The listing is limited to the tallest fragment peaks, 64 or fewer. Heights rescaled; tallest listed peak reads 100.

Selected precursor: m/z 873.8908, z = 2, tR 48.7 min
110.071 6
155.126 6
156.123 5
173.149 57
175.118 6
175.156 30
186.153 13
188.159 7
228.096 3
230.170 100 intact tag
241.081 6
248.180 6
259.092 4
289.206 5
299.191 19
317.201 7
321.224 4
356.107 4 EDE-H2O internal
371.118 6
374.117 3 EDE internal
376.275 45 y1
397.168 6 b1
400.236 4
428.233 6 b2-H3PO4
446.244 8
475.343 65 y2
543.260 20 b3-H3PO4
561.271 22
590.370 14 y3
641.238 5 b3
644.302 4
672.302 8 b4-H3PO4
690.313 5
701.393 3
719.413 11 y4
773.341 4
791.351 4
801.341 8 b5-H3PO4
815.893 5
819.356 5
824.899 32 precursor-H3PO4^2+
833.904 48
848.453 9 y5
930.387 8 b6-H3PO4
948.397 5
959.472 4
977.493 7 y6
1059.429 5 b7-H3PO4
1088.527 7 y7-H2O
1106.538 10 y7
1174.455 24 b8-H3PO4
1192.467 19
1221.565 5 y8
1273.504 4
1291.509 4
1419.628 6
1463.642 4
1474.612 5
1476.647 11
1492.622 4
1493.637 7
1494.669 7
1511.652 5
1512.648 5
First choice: [+229.1629]-S[+79.9663]EDEEEEDVK[+229.1629] (0.99)
Modified residues: a TMT 6/10/11-plex tag on the N-terminus, phosphorylation on S1 and a TMT 6/10/11-plex tag on K10 | Calculated mass: 1745.7650 Da | Mass error: +1.2 ppm | Intensity explained: 51% | Bonds covered: 9 of 9 | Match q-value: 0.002 | Organism: Homo sapiens | Neutral mass: 1745.767 Da | Cleavage: one end was not made by the enzyme | Stretches of unproven order: none

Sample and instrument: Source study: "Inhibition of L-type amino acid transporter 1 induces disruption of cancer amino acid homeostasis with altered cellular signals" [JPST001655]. The biological source of the sample is Homo sapiens. Tryptic phosphopeptides enriched by Fe(III)-IMAC, TMT 10-plex labeled, mixed, high pH C18 fractionated; nano LC-MS/MS on Q Exactive, MS2-based TMT quantitation. Recorded for this sample: material: biliary tract cancer cells; strain: KKU-100; time: 15 min; extract: Fe(III)-IMAC phosphopeptide enrichment. Protease used: trypsin. Mass spectrometer: Q Exactive.